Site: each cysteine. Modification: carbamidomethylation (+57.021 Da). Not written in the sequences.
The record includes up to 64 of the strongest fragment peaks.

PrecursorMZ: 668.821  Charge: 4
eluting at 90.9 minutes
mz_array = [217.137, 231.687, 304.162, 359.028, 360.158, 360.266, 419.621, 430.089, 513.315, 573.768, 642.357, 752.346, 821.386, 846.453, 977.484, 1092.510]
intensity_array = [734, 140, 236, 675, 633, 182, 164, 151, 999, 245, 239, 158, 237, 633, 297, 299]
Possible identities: {"CTYLVLDEADRMLDMGFEPQIR": "60%"}
Neutral mass: 2671.255 Da
Identified fragments: y4+ (513.32), int MLD (360.16), y7+ (846.45), y9+ (1092.51), y8+ (977.48), y5+ (642.36)

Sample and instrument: The sample was obtained from Rattus norvegicus. Sample details: material: primary embryonic neurons; time: 7 days in vitro; treatment: TRBP antibody immunoprecipitation. The peptides result from digestion with trypsin. Which instrument? Q Exactive Plus.